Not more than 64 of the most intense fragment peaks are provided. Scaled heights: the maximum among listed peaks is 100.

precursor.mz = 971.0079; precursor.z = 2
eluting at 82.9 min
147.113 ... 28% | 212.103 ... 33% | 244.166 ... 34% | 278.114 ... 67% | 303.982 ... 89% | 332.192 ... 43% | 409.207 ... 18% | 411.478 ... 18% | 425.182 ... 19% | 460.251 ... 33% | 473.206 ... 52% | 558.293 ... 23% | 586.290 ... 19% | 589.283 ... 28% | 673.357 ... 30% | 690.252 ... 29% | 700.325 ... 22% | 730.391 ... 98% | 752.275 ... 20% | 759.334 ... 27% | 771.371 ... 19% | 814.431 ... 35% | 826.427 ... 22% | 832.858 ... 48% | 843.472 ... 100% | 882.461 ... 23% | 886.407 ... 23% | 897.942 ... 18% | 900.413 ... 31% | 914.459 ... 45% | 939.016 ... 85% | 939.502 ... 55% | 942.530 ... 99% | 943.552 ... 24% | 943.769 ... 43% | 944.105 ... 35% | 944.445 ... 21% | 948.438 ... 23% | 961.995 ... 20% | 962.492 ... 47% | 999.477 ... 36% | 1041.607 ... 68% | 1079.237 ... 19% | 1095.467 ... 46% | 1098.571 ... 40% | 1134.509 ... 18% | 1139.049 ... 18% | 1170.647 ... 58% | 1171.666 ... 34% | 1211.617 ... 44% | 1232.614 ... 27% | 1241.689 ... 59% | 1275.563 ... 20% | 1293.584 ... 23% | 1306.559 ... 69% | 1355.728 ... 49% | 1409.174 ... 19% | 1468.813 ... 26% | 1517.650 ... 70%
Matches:
1. LPDM(+15.99)LNAEVVLGNVQNAK, high
Elemental formula: C83H141N23O28S
Calculated monoisotopic mass: 1940.0037 Da
Matched intensity: 47%
Backbone bonds with an ion: 13 of 17
Species: Bos taurus
Observed mass: 1940.001 Da
Residues the ladder does not order: P2-M4, N13-V14, N16-A17
Fragment ions: 147.113 -> y1 | 332.192 -> y3 | 409.207 -> b4-CH4SO | 460.251 -> y4 | 473.206 -> b4 | 558.293 -> a5 | 586.290 -> b5 | 673.357 -> y6 | 700.325 -> b6 | 730.391 -> y7 | 771.371 -> b7 | 843.472 -> y8 | 900.413 -> b8 | 914.459 -> y17++ | 942.530 -> y9 | 961.995 -> prec-H2O++ | 962.492 -> prec-NH3++ | 999.477 -> b9 | 1041.607 -> y10 | 1170.647 -> y11 | 1211.617 -> b11 | 1241.689 -> y12 | 1355.728 -> y13 | 1468.813 -> y14

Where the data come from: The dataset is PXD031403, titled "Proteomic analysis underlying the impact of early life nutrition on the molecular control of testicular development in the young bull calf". The origin of the sample is Bos taurus. Conditions of this sample: material: testes parenchyma. Protein cleavage by trypsin. Tandem mass spectra were obtained on Q Exactive by means of HCD fragmentation.